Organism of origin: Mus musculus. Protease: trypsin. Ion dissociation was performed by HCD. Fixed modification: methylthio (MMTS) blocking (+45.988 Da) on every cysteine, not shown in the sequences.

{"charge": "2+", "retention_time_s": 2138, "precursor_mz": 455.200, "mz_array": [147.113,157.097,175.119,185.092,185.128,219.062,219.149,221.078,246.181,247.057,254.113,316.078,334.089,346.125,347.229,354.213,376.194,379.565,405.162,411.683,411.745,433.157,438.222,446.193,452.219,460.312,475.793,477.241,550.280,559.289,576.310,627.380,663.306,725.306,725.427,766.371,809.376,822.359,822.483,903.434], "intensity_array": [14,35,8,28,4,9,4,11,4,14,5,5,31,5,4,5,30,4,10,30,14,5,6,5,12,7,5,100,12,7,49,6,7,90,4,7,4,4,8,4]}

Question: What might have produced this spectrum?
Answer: SPCVTGSGR
Confidence in the match: very high

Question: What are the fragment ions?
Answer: 175.119 (y1 +R), 376.194 (y4 +GSG), 477.241 (y5 +T), 576.310 (y6 +V), 725.306 (y7 +C), 822.359 (y8 +P), 411.683 (y8++), 185.092 (b2 +SP), 334.089 (b3 +C), 433.157 (b4 +V), 559.289 (y6-NH3), 316.078 (b3-H2O), 157.097 (a2), 405.162 (a4), 446.193 (precursor-H2O++), 219.062 (internal-PC-CO), 247.057 (internal-PC), 346.125 (internal-PCV)

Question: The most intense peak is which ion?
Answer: For m/z 477.241, the assignment is y5: the last 5 residues (TGSGR), charge 1+.